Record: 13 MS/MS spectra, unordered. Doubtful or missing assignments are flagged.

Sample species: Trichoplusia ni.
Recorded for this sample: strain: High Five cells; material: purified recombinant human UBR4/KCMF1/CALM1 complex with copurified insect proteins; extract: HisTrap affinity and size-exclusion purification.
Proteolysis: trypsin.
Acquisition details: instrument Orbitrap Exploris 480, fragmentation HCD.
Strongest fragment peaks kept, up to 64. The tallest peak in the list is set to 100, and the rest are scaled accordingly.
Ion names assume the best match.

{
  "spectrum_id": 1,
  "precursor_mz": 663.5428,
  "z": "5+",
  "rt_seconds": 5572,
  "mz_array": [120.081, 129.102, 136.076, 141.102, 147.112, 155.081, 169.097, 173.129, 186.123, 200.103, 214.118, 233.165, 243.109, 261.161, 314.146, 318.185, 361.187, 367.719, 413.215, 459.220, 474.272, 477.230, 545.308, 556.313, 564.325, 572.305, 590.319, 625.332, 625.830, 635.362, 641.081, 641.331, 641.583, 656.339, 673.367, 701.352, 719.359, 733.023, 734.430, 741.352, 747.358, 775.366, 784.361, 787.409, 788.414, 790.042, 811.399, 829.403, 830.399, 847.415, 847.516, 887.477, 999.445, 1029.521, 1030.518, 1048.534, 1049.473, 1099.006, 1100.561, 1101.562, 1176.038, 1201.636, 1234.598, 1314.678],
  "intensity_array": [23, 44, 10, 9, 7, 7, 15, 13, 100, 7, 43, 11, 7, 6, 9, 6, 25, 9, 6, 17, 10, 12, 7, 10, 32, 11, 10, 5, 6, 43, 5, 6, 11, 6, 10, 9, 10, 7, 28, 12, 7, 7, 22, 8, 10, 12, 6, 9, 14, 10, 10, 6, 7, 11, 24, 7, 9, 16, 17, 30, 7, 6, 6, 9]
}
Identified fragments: -
Candidate peptides: unassigned

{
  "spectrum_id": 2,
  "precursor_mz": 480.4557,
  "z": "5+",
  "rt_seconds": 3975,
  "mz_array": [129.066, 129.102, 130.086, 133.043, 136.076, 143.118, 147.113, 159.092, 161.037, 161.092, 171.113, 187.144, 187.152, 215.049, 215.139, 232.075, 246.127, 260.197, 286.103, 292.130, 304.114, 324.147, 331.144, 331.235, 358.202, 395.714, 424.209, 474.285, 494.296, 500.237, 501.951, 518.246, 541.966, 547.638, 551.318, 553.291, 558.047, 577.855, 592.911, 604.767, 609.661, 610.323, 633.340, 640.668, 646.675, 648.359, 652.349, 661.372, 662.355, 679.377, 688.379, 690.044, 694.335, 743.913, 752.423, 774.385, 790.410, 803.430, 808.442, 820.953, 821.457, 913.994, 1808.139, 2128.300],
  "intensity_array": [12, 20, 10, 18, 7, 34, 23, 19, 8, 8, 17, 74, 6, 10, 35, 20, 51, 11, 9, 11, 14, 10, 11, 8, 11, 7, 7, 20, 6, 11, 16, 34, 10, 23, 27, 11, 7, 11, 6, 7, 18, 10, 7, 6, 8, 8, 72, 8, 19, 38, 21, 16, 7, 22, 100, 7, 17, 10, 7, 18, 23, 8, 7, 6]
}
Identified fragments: -
Candidate peptides: none found

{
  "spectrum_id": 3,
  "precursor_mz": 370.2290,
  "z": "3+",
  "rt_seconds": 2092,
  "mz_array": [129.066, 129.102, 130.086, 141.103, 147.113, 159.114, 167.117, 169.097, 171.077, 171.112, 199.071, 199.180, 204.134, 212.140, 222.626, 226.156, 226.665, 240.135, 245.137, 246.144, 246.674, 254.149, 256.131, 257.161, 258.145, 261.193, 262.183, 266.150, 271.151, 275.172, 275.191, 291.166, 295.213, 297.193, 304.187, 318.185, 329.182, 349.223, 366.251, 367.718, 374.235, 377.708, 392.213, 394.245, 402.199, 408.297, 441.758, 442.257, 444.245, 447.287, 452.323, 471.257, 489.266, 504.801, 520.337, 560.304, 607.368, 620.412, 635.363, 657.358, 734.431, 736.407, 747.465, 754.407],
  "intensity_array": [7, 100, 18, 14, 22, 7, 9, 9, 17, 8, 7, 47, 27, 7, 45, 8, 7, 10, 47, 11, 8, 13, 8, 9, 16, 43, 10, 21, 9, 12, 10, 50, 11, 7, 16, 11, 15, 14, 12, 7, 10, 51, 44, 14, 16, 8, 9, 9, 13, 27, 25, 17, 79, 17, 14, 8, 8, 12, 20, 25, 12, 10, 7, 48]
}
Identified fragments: 129.102 is y1-H2O, 377.708 is y7^2, 754.407 is y7, 452.323 is b4, 657.358 is y6, 147.113 is y1, 130.086 is y1-NH3, 329.182 is y6^2, 275.172 is b5-NH3^2, 736.407 is y7-H2O, 226.665 is b4^2
Candidate peptides:
1. KILPNTPPTK, probability 40%

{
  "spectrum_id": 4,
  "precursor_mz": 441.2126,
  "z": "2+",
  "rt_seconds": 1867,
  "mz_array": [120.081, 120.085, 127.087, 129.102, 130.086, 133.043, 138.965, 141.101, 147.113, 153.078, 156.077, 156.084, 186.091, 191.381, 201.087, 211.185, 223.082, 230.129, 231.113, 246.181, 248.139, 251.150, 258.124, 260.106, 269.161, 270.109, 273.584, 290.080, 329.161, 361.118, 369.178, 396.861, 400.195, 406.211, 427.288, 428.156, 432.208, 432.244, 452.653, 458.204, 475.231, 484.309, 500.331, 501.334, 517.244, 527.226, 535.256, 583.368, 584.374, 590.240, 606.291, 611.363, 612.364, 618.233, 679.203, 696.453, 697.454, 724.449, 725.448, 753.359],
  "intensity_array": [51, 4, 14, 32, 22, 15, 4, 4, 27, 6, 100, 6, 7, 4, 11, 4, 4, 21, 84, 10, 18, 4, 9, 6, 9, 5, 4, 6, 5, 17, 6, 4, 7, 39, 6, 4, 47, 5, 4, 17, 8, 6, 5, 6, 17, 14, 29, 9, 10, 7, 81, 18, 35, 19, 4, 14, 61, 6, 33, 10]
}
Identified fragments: 606.291 is y5, 120.081 is Imm-F, 432.208 is parent-H2O^2, 406.211 is y3, 129.102 is y1-H2O, 535.256 is y4, 147.113 is y1, 130.086 is y1-NH3, 618.233 is b5-H2O, 248.139 is a2, 517.244 is y4-H2O, 458.204 is b4-H2O, 361.118 is int(AEC[+57.0215]), 133.043 is Imm-C(cam), 753.359 is y6, 246.181 is y2, 258.124 is b2-H2O, 329.161 is b3-H2O
Candidate peptides:
1. QFAEC[+57.0215]VK, probability 98%

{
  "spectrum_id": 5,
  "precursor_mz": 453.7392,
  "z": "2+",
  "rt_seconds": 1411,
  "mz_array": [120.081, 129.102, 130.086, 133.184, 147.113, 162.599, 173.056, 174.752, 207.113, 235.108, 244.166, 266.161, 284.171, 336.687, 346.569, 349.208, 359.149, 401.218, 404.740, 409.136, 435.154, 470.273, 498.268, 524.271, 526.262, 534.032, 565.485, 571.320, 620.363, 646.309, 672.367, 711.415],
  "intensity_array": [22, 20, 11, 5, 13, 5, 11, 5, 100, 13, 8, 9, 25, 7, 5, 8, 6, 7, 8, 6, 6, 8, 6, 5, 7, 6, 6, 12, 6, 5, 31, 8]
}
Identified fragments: 207.113 is a2, 672.367 is y6, 284.171 is y2, 120.081 is Imm-F, 129.102 is y1-H2O, 147.113 is y1, 235.108 is b2, 571.320 is y5, 130.086 is y1-NH3, 266.161 is y2-H2O, 470.273 is y4, 401.218 is y7-H2O^2, 336.687 is y6^2
Candidate peptides:
1. SFTTSVHK, probability 90%

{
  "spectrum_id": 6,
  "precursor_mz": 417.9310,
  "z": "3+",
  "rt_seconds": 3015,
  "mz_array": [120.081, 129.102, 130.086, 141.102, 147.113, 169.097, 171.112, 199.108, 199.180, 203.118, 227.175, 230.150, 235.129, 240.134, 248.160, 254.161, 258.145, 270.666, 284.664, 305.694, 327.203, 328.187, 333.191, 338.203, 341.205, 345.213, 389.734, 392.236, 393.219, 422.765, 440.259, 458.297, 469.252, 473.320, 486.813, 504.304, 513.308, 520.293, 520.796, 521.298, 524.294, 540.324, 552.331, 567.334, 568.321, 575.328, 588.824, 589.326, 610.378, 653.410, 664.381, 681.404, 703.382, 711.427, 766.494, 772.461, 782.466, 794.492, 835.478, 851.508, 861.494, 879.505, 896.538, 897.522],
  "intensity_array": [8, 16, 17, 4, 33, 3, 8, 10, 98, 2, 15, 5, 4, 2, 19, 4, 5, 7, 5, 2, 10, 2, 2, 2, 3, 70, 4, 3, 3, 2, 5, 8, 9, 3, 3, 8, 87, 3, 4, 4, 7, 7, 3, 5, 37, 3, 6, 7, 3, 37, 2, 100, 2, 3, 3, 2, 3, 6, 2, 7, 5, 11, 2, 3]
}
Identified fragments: 681.404 is int(PRNTVI), 199.180 is a2, 513.308 is y9^2, 345.213 is y3, 568.321 is int(PRNTV), 147.113 is y1, 248.160 is y2, 130.086 is y1-NH3, 129.102 is y1-H2O, 227.175 is b2, 199.108 is int(PT), 327.203 is y3-H2O, 469.252 is int(PRNT), 171.112 is int(PT-CO), 504.304 is y9-H2O^2, 458.297 is y4, 794.492 is b7, 230.150 is y2-H2O, 254.161 is int(PR), 766.494 is a7, 328.187 is y3-NH3, 772.461 is y7
Candidate peptides:
1. LIPRNTVIPTK, probability 95%

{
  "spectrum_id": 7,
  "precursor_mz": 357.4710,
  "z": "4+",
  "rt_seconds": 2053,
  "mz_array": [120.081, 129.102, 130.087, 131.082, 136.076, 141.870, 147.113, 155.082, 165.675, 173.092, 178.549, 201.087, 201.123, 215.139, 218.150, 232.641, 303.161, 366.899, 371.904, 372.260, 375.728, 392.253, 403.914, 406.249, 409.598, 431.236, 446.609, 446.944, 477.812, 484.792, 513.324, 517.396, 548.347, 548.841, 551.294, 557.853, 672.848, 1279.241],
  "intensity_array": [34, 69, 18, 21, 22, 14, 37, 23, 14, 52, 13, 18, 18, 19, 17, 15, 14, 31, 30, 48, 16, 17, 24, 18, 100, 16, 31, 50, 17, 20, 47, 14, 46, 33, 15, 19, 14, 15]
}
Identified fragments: -
Candidate peptides: no peptide assigned

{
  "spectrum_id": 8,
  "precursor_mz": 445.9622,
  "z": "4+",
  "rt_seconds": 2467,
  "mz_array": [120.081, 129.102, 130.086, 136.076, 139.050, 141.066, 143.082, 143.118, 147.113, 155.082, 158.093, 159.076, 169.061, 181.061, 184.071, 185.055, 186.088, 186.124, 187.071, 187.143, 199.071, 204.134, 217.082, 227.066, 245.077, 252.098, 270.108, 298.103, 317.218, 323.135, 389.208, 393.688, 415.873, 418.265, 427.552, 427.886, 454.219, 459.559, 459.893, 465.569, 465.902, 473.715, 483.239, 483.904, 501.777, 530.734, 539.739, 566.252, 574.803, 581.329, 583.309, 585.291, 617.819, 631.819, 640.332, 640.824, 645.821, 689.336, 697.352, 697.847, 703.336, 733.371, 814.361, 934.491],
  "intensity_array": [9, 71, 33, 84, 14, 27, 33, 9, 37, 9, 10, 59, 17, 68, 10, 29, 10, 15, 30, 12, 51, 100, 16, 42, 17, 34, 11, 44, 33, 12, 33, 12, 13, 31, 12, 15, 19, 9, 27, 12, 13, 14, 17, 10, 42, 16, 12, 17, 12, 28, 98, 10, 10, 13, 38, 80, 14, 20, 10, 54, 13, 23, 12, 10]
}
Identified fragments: -
Candidate peptides: not identified

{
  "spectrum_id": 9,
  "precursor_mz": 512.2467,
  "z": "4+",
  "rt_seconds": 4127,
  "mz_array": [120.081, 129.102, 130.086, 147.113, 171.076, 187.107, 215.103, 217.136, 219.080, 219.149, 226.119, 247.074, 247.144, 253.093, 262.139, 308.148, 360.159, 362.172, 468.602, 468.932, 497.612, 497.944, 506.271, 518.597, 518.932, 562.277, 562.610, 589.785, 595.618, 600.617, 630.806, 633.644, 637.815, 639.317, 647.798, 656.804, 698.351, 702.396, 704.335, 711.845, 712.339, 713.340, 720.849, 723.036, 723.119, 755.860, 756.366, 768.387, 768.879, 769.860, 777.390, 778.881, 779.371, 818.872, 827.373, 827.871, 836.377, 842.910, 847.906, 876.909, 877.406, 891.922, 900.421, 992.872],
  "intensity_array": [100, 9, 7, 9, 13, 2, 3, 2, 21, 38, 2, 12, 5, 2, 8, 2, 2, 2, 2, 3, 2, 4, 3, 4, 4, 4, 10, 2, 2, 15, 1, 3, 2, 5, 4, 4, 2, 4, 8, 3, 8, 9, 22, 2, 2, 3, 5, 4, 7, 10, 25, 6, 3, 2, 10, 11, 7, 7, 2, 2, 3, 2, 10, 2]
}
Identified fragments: 120.081 is Imm-F, 219.149 is a2, 777.390 is y12^2, 720.849 is y11^2, 219.080 is int(DM-CO), 600.617 is y14^3, 247.074 is int(DM), 900.421 is y14^2, 129.102 is y1-H2O, 147.113 is y1, 262.139 is y2, 712.339 is y11-NH3^2, 130.086 is y1-NH3, 842.910 is y13^2, 768.879 is y12-NH3^2, 247.144 is b2, 639.317 is y10^2, 562.277 is y13^3, 518.932 is y12^3 iso1, 768.387 is y12-H2O^2, 518.597 is y12^3, 215.103 is int(VD), 711.845 is y11-H2O^2, 633.644 is y15^3, 595.618 is b14^3, 360.159 is int(DML), 187.107 is int(VD-CO), 589.785 is y9^2, 362.172 is b3, 630.806 is y10-NH3^2
Candidate peptides:
1. FVDMLYVNRMRTEEDK, probability 90%

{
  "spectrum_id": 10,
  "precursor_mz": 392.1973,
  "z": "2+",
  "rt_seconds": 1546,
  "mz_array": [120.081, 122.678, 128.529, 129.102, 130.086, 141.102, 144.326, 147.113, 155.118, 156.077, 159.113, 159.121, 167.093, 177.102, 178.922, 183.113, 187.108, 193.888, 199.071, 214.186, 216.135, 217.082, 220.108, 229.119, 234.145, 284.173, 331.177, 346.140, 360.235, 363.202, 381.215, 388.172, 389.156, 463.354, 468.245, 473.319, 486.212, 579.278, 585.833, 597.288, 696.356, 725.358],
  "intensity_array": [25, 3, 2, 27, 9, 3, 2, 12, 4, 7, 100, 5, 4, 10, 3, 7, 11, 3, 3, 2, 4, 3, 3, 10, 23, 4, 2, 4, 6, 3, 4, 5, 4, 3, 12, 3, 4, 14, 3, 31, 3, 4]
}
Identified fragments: 159.113 is a2, 597.288 is y5, 129.102 is y1-H2O, 120.081 is Imm-F, 234.145 is y2, 579.278 is y5-H2O, 147.113 is y1, 468.245 is y4, 187.108 is b2, 229.119 is int(VE), 130.086 is y1-NH3, 216.135 is y2-H2O, 381.215 is y3, 199.071 is int(ES-H2O), 363.202 is y3-H2O, 696.356 is y6, 217.082 is int(ES)
Candidate peptides:
1. SVESFSK, probability 98%

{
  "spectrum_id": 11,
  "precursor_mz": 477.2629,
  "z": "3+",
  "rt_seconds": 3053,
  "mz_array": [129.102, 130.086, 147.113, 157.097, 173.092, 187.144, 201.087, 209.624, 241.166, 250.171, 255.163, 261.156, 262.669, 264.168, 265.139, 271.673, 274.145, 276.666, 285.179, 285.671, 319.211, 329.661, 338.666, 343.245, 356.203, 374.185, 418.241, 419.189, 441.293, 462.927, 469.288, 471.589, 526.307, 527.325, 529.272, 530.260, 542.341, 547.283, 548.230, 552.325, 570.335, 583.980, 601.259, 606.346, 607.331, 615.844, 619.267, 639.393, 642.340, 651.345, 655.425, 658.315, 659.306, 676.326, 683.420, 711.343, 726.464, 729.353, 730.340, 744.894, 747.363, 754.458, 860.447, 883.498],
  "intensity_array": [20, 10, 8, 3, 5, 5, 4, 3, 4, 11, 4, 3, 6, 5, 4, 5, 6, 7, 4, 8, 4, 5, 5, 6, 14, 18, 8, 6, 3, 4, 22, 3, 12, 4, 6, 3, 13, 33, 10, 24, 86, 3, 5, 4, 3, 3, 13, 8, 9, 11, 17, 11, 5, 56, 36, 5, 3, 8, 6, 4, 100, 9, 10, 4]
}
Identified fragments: -
Candidate peptides: not identified

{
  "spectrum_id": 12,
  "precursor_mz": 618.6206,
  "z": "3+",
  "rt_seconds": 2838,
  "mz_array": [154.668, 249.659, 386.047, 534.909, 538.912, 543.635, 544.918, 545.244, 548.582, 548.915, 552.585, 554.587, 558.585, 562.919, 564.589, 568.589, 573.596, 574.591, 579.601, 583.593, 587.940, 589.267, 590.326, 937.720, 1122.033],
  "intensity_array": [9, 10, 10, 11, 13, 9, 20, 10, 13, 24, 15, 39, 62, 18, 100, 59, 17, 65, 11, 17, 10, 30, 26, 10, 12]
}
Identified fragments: -
Candidate peptides: none found

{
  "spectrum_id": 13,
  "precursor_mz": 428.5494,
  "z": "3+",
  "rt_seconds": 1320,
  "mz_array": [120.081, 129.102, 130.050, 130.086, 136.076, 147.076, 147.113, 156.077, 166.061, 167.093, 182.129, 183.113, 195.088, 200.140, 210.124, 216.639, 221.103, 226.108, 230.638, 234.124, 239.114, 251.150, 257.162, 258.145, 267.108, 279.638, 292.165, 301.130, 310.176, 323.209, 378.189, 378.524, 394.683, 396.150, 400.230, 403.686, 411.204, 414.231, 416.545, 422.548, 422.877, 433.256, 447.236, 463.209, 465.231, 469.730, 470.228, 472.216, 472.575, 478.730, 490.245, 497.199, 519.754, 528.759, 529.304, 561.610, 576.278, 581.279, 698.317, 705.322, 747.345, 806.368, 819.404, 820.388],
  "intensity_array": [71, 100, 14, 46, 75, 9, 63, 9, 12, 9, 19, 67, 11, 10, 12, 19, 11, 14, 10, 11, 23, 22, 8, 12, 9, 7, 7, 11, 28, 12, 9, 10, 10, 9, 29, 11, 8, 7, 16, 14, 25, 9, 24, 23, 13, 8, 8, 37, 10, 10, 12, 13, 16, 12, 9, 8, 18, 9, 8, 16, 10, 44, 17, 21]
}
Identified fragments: 129.102 is y1-H2O, 136.076 is Imm-Y, 147.113 is y1, 130.086 is y1-NH3, 806.368 is y6, 472.216 is y7^2, 310.176 is y2, 422.877 is parent-NH3^3, 447.236 is y3, 239.114 is int(HT), 463.209 is y7-H2O^2, 251.150 is int(LH), 820.388 is b7-NH3, 576.278 is y4, 819.404 is b7-H2O, 705.322 is y5, 519.754 is y8-H2O^2, 422.548 is parent-H2O^3, 497.199 is int(HTEE), 528.759 is y8^2, 323.209 is b3-H2O, 210.124 is b2-H2O, 221.103 is int(HT-H2O), 301.130 is int(HY), 403.686 is y6^2, 230.638 is b4-H2O^2, 200.140 is a2, 394.683 is y6-H2O^2, 478.730 is b8-H2O^2, 147.076 is y2-NH3^2, 396.150 is int(EEH), 267.108 is int(EH), 292.165 is y2-H2O, 279.638 is y4-H2O^2
Candidate peptides:
1. QVLHTEEHYK, probability 99%